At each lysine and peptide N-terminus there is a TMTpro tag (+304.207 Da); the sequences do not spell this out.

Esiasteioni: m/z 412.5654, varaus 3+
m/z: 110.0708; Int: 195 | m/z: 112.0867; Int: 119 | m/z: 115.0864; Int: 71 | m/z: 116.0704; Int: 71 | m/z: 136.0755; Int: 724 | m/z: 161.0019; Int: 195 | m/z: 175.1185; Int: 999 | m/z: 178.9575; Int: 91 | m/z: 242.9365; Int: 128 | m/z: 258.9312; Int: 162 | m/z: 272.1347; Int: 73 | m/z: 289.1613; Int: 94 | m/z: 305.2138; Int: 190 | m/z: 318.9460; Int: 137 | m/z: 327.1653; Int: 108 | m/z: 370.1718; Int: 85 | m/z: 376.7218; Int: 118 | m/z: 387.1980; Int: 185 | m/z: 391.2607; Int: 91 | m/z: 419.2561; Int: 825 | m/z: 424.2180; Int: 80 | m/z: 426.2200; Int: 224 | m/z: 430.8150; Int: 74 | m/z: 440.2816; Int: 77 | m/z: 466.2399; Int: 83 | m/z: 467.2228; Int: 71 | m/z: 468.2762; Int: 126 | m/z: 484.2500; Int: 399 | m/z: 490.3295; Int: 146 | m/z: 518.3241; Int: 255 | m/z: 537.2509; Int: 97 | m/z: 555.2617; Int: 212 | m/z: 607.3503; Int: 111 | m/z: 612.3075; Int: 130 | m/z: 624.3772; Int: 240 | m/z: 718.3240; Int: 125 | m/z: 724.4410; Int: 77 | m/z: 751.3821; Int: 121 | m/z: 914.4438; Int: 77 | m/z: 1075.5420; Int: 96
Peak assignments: y1 +R (175.1185); y3 +PD (387.1980); y4 +P (484.2500); y5 +Q (612.3075); b1 +Y (468.2762); b2 +R (624.3772); b3++ +Q (376.7218); y2-H2O (272.1347); y3-NH3 (370.1718); y4-H2O (466.2399); y4-NH3 (467.2228); y6-NH3 (751.3821); b2-NH3 (607.3503); a1 (440.2816); a3 (724.4410); immonium R-NH3 (112.0867); immonium Y (136.0755); intact tag (305.2138)
Ranking:
#1 YRQPPDR [0.99]
Modifications: only the fixed ones; Monoisotopic mass: 1234.6743 Da; Precursor mass error: +0.0 ppm; Matched intensity: 52%; Bonds covered: 5 of 6; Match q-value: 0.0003; Organism: Mus musculus; Neutral mass: 1234.674 Da; Order taken from the database: P5-D6

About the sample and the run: The sample derives from Mus musculus. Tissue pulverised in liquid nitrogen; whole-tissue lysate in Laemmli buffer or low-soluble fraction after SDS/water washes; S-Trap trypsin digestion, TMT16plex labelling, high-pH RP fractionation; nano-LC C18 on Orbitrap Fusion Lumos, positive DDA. Digest: trypsin. Spectrometer: Orbitrap Fusion Lumos.